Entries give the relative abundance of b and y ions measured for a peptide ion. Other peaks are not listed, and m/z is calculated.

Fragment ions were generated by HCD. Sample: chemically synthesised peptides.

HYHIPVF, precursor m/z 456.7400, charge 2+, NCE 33
BEGIN PEAKS
mz[166.086]=166 (y1)
mz[265.155]=90 (y2)
mz[276.140]=171 (b4^2)
mz[301.130]=472 (b2)
mz[324.666]=249 (b5^2)
mz[362.207]=122 (y3)
mz[374.200]=19 (b6^2)
mz[438.188]=669 (b3)
mz[475.292]=11 (y4)
mz[551.273]=1000 (b4)
mz[747.394]=22 (b6)
END PEAKS

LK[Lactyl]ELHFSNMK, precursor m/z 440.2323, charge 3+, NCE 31
BEGIN PEAKS
mz[147.113]=799 (y1)
mz[278.153]=53 (y2)
mz[313.652]=6 (y5^2)
mz[314.207]=147 (b2)
mz[347.200]=1000 (b5^2)
mz[382.181]=185 (y6^2)
mz[392.196]=49 (y3)
mz[438.723]=59 (y7^2)
mz[443.250]=185 (b3)
mz[479.228]=147 (y4)
mz[503.245]=51 (y8^2)
mz[521.272]=59 (b8^2)
mz[556.334]=17 (b4)
mz[603.303]=439 (y9^2)
mz[626.297]=258 (y5)
mz[693.393]=67 (b5)
mz[763.356]=82 (y6)
mz[840.461]=12 (b6)
mz[876.440]=153 (y7)
mz[1005.482]=14 (y8)
END PEAKS

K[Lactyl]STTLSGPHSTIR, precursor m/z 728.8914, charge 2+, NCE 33
BEGIN PEAKS
mz[175.119]=301 (y1)
mz[288.155]=219 (b2)
mz[389.203]=126 (b3)
mz[389.251]=68 (y3)
mz[476.283]=143 (y4)
mz[585.317]=62 (y11^2)
mz[628.833]=103 (y12^2)
mz[710.394]=175 (y6)
mz[767.416]=478 (y7)
mz[854.448]=1000 (y8)
mz[967.532]=387 (y9)
mz[1068.580]=348 (y10)
mz[1169.627]=365 (y11)
mz[1256.659]=219 (y12)
END PEAKS

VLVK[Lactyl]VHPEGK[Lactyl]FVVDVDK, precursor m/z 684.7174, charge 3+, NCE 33
BEGIN PEAKS
mz[147.113]=291 (y1)
mz[213.160]=702 (b2)
mz[262.140]=455 (y2)
mz[288.155]=24 (y5^2)
mz[312.228]=38 (b3)
mz[361.208]=287 (y3)
mz[411.224]=19 (y7^2)
mz[476.235]=334 (y4)
mz[512.344]=75 (b4)
mz[575.304]=432 (y5)
mz[611.413]=18 (b5)
mz[652.840]=179 (y11^2)
mz[674.372]=187 (y6)
mz[721.370]=282 (y12^2)
mz[748.472]=29 (b6)
mz[770.904]=101 (y13^2)
mz[821.440]=180 (y7)
mz[870.962]=509 (y14^2)
mz[920.496]=909 (y15^2)
mz[977.038]=228 (y16^2)
mz[1021.556]=42 (y8)
mz[1078.578]=185 (y9)
mz[1207.620]=93 (y10)
mz[1231.704]=19 (b10)
mz[1304.673]=1000 (y11)
mz[1378.773]=57 (b11)
mz[1441.732]=147 (y12)
mz[1477.841]=39 (b12)
mz[1540.801]=64 (y13)
END PEAKS

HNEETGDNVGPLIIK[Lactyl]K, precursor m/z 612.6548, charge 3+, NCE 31
BEGIN PEAKS
mz[147.113]=139 (y1)
mz[191.079]=2 (b3^2)
mz[252.109]=53 (b2)
mz[306.125]=11 (b5^2)
mz[334.635]=2 (b6^2)
mz[343.744]=5 (y5^2)
mz[347.229]=109 (y2)
mz[381.152]=13 (b3)
mz[392.271]=74 (y6^2)
mz[420.781]=37 (y7^2)
mz[449.170]=19 (b8^2)
mz[460.313]=145 (y3)
mz[498.704]=59 (b9^2)
mz[510.194]=56 (b4)
mz[527.215]=5 (b10^2)
mz[573.397]=101 (y4)
mz[575.742]=2 (b11^2)
mz[611.242]=45 (b5)
mz[613.361]=1000 (y11^2)
mz[668.263]=25 (b6)
mz[686.481]=47 (y5)
mz[783.290]=89 (b7)
mz[783.534]=111 (y6)
mz[840.555]=169 (y7)
mz[845.426]=18 (b15^2)
mz[897.333]=205 (b8)
mz[939.624]=2 (y8)
mz[996.402]=29 (b9)
mz[1053.423]=27 (b10)
mz[1053.667]=1 (y9)
mz[1263.560]=2 (b12)
mz[1376.644]=3 (b13)
END PEAKS

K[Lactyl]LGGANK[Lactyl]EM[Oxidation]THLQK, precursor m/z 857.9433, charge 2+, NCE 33
BEGIN PEAKS
mz[147.113]=432 (y1)
mz[275.171]=343 (y2)
mz[314.207]=520 (b2)
mz[371.229]=546 (b3)
mz[388.255]=517 (y3)
mz[428.250]=273 (b4)
mz[499.287]=149 (b5)
mz[525.314]=341 (y4)
mz[626.362]=402 (y5)
mz[701.343]=242 (y12^2)
mz[757.885]=236 (y13^2)
mz[773.397]=282 (y6)
mz[813.446]=167 (b7)
mz[902.440]=354 (y7)
mz[1102.556]=260 (y8)
mz[1216.599]=331 (y9)
mz[1344.658]=312 (y11)
mz[1401.679]=1000 (y12)
END PEAKS

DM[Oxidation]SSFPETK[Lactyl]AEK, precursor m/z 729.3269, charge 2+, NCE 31
BEGIN PEAKS
mz[147.113]=420 (y1)
mz[263.070]=593 (b2)
mz[276.155]=112 (y2)
mz[350.102]=187 (b3)
mz[437.134]=55 (b4)
mz[437.729]=62 (y7^2)
mz[511.264]=105 (y8^2)
mz[547.309]=174 (y4)
mz[584.202]=10 (b5)
mz[598.296]=8 (y10^2)
mz[648.356]=289 (y5)
mz[777.399]=8 (y6)
mz[874.452]=1000 (y7)
mz[1021.520]=228 (y8)
mz[1108.552]=262 (y9)
mz[1111.461]=37 (b9)
mz[1195.584]=403 (y10)
END PEAKS

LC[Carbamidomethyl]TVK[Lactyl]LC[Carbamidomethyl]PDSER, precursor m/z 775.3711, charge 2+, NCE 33
BEGIN PEAKS
mz[175.119]=939 (y1)
mz[391.194]=850 (y3)
mz[506.221]=161 (y4)
mz[603.273]=1000 (y5)
END PEAKS

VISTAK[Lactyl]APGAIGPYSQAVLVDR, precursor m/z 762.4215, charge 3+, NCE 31
BEGIN PEAKS
mz[175.119]=1000 (y1)
mz[213.160]=276 (b2)
mz[290.146]=338 (y2)
mz[300.192]=48 (b3)
mz[389.214]=339 (y3)
mz[444.251]=47 (y8^2)
mz[472.277]=93 (b5)
mz[484.774]=89 (b10^2)
mz[502.298]=596 (y4)
mz[574.309]=138 (y10^2)
mz[601.367]=305 (y5)
mz[602.820]=166 (y11^2)
mz[672.393]=598 (b6)
mz[672.404]=598 (y6)
mz[743.430]=241 (b7)
mz[771.917]=267 (y15^2)
mz[800.462]=253 (y7)
mz[807.430]=152 (b16^2)
mz[807.436]=152 (y16^2)
mz[840.483]=24 (b8)
mz[842.949]=81 (b17^2)
mz[887.495]=623 (y8)
mz[892.483]=37 (b18^2)
mz[897.504]=43 (b9)
mz[907.494]=10 (y17^2)
mz[968.541]=18 (b10)
mz[1050.558]=93 (y9)
mz[1081.625]=122 (b11)
mz[1138.647]=55 (b12)
mz[1147.611]=405 (y10)
mz[1204.632]=790 (y11)
mz[1317.716]=97 (y12)
END PEAKS

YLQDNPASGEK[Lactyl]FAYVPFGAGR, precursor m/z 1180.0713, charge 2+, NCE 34
BEGIN PEAKS
mz[175.119]=141 (y1)
mz[232.140]=73 (y2)
mz[277.155]=67 (b2)
mz[360.199]=61 (y4)
mz[405.213]=29 (b3)
mz[507.267]=36 (y5)
mz[520.240]=44 (b4)
mz[604.320]=1000 (y6)
mz[703.389]=150 (y7)
mz[866.452]=170 (y8)
mz[937.489]=204 (y9)
mz[1084.557]=188 (y10)
mz[1284.674]=112 (y11)
mz[1413.716]=61 (y12)
mz[1470.738]=131 (y13)
mz[1557.770]=177 (y14)
mz[1628.807]=72 (y15)
mz[1725.859]=204 (y16)
END PEAKS